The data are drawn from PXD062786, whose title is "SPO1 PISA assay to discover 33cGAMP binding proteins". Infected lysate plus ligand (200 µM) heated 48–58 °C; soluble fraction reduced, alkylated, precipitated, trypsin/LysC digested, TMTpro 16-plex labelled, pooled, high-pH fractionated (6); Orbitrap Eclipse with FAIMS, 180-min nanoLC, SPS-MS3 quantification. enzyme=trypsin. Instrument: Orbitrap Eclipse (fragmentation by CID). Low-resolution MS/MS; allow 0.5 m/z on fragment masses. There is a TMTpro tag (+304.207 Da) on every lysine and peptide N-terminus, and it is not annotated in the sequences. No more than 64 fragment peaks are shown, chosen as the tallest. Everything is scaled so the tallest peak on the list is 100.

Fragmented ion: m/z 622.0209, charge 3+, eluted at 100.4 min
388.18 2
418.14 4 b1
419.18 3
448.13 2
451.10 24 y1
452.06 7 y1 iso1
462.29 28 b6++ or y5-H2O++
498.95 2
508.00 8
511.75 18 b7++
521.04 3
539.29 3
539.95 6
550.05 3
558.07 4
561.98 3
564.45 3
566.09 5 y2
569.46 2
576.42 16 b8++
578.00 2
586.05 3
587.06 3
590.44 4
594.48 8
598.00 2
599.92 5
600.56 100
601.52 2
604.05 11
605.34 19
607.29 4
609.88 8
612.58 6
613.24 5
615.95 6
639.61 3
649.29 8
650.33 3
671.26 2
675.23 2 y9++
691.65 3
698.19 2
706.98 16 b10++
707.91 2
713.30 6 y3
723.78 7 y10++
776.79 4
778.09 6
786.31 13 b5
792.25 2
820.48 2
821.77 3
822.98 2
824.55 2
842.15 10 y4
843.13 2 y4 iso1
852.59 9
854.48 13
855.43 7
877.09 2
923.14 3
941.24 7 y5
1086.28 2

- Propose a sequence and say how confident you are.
  LPTGIHVEM(+15.99)DK
Match probability: 99%

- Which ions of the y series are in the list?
  y1, y2, y3, y4, y5, y9 and y10.

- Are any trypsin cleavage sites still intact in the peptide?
  No site was missed.

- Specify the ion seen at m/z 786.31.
  Peak at m/z 786.31, assigned b5: the first 5 residues (LPTGI), charge 1+.